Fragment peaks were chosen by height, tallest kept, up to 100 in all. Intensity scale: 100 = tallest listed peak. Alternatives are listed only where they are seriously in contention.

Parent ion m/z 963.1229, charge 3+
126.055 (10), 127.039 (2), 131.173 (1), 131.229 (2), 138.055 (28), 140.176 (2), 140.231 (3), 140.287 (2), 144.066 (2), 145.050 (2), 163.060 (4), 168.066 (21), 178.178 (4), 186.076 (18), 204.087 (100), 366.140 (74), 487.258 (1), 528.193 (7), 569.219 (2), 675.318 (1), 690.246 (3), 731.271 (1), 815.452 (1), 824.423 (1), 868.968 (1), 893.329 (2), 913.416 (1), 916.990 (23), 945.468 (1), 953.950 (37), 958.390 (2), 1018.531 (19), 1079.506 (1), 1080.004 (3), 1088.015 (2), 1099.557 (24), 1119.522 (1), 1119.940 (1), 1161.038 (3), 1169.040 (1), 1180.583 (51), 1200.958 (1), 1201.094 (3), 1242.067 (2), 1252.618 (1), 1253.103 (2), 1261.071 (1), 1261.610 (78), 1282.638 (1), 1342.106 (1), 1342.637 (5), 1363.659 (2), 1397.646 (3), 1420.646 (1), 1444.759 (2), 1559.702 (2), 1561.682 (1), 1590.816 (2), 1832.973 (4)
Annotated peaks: no ion series assigned
Rank 1: no reliable match
Precursor neutral mass: 2886.347 Da

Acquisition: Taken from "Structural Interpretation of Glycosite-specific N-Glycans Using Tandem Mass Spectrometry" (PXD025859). Recorded for this sample: organism: Mus musculus; material: brain; treatment: sialidase. Protease used: trypsin. MS/MS on Orbitrap Fusion Lumos, fragmentation by HCD.